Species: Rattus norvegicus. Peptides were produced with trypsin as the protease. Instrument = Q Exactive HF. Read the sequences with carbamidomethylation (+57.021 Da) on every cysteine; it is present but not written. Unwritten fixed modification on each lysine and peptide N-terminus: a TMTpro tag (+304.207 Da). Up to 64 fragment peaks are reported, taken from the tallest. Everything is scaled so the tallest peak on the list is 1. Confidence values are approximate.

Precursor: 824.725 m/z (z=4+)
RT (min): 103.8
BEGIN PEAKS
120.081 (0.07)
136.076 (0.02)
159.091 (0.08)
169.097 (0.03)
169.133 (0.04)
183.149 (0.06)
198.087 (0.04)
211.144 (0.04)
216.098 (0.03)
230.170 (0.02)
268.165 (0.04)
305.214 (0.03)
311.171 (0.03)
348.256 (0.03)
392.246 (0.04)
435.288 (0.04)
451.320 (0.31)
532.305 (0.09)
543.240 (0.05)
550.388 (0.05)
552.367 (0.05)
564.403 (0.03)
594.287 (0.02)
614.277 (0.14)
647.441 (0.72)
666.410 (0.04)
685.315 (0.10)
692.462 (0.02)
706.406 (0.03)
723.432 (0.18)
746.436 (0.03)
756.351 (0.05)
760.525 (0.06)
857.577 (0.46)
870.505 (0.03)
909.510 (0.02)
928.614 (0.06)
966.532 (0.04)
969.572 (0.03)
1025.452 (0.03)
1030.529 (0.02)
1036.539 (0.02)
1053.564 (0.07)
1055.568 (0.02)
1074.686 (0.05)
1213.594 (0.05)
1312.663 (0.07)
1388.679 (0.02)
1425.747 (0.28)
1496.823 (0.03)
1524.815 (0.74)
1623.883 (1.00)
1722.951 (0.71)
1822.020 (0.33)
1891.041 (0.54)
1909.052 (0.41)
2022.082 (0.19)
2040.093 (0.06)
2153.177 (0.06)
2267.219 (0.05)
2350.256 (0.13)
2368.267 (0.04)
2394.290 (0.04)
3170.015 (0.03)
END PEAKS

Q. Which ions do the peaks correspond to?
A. 451.32 [y1 +K], 550.39 [y2 +V], 647.44 [y3 +P], 760.53 [y4 +L], 857.58 [y5 +P], 928.61 [y6 +A], 594.29 [b2 +EC], 1213.59 [b8], 1312.66 [b9 +V], 1425.75 [b10 +L], 1524.82 [b11 +V], 1623.88 [b12 +V], 1722.95 [b13 +V], 1822.02 [b14 +V], 1909.05 [b15 +S], 2040.09 [b16 +M], 2153.18 [b17 +L], 2267.22 [b18 +N], 2368.27 [b19 +T], 1891.04 [b15-H2O], 2022.08 [b16-H2O], 2350.26 [b19-H2O], 1496.82 [a11], 169.10 [int. AP], 183.15 [int. PL-CO], 198.09 [int. NT-H2O], 211.14 [int. PL], 216.10 [int. NT], 305.21 [cleaved tag]

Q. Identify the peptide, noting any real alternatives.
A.
  ECPPGRPDVLVVVVSMLNTAPLPVK	0.99

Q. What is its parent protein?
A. ADP-ribosylation factor-binding protein GGA3 (Gga3, A0A0G2JV04), residues 620 to 644; it is shared, with other genes numbering 1.

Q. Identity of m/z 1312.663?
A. m/z 1312.663 is labelled b9, which refers to the first 9 residues (ECPPGRPDV), charge 1+.

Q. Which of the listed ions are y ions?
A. y1, y2, y3, y4, y5 and y6.

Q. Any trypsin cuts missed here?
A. No.